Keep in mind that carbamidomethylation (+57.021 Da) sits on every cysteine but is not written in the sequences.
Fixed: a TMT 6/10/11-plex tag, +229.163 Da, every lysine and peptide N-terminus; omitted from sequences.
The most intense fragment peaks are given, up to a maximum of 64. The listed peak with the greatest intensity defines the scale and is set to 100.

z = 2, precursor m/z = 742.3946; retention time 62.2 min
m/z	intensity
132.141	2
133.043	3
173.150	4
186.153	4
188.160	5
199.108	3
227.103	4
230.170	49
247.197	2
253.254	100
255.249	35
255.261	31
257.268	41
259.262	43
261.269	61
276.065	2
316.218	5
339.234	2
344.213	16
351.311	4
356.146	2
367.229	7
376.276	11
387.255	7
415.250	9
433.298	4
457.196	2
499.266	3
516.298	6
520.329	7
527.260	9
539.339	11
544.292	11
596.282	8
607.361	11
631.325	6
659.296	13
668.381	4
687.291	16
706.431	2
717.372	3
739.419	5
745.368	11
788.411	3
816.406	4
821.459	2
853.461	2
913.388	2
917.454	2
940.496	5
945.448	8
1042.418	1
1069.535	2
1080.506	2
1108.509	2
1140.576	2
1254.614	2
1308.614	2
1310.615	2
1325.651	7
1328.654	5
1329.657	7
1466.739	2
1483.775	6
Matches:
1) NAESNAEYK	99%
Elemental formula: C58[13C]8H104N14[15N]2O22; Calculated mass: 1482.7720 Da; Share of listed intensity explained: 29%; Bonds covered: 8 of 8; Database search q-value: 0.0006; Source protein: Large ribosomal subunit protein uL22 (MGAL_10B051120, A0A8B6EA63); Protein positions: 103-111; Organism: Mytilus galloprovincialis; Precursor neutral mass: 1482.775 Da
Peak annotations: cleaved tag (230.170) | a1 (316.218) | b1 (344.213) | y1 (376.276) | a2 (387.255) | b2 (415.250) | a3 (516.298) | y2 (539.339) | b3 (544.292) | b4 (631.325) | y3 (668.381) | a5 (717.372) | y4 (739.419) | b5 (745.368) | a6 (788.411) | b6 (816.406) | y5 (853.461) | a7 (917.454) | y6 (940.496) | b7 (945.448) | y7 (1069.535) | b8 (1108.509) | y8 (1140.576) | precursor (1483.775)

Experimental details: The sample was obtained from Mytilus galloprovincialis. Digestion enzyme: trypsin. Analysis was carried out on LTQ Orbitrap Elite.